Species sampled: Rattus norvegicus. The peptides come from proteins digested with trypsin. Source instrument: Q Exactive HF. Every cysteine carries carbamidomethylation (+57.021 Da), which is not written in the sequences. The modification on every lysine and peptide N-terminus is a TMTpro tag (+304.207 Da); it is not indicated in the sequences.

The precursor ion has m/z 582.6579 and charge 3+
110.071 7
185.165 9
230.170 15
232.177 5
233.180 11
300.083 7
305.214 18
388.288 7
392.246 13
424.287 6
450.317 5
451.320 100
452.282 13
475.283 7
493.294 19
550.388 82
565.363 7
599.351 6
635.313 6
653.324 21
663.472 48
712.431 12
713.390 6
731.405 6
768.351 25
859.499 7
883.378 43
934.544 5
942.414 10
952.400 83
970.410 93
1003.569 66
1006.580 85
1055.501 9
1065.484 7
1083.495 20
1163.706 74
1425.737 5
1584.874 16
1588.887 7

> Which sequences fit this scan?
STCDDSILVK, 98%

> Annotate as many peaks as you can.
m/z 451.320: y1
m/z 550.388: y2
m/z 663.472: y3
m/z 392.246: b1
m/z 493.294: b2
m/z 653.324: b3
m/z 768.351: b4
m/z 883.378: b5
m/z 970.410: b6
m/z 1083.495: b7
m/z 475.283: b2-H2O
m/z 635.313: b3-H2O
m/z 952.400: b6-H2O
m/z 1065.484: b7-H2O
m/z 942.414: a6
m/z 1055.501: a7
m/z 305.214: cleaved tag

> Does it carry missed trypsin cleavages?
Missed cleavages: none.

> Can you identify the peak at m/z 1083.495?
At m/z 1083.495: b7, corresponding to the first 7 residues (STCDDSI), charge 1+.

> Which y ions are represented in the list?
y1, y2 and y3.

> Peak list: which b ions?
b1, b2, b3, b4, b5, b6 and b7.